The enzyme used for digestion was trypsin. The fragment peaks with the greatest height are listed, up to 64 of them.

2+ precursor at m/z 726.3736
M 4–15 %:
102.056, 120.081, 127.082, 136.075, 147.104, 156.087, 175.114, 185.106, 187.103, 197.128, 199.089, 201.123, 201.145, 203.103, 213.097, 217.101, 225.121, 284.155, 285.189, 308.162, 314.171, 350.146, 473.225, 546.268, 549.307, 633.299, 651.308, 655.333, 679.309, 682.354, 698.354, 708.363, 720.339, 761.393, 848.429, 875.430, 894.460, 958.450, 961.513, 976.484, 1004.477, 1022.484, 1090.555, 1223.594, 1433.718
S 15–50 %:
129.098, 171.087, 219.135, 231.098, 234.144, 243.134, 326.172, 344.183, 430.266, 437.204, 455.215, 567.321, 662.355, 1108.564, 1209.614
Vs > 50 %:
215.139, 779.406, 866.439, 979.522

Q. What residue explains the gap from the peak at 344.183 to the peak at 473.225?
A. Spacing 129.042 -> glutamate (E), residue mass 129.043.

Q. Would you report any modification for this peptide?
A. Nope.

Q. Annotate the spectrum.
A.
ion	m/z
y2 +SK	234.144
y4 +PV	430.266
y5 +H	567.321
y6 +D	682.354
y7 +P	779.406
y8 +S	866.439
y9 +L	979.522
y10 +E	1108.564
y11 +T	1209.614
b2 +EL	243.134
b3 +T	344.183
b4 +E	473.225
b9	1022.484
y7-H2O	761.393
y8-H2O	848.429
y9-H2O	961.513
y10-H2O	1090.555
y10-NH3 2+	546.268
b2-H2O	225.121
b3-H2O	326.172
b4-H2O	455.215
b6-H2O	655.333
b9-H2O	1004.477
a1	102.056
a2	215.139
internal PV	197.128
internal LS	201.123
internal TE-CO	203.103
internal TE	231.098
internal PDH	350.146
internal PDHPVS	633.299

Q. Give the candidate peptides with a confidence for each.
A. {"ELTELSPDHPVSK": "99%"}

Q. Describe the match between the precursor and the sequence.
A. Calculated m/z: 726.3725; error: +1.6 ppm.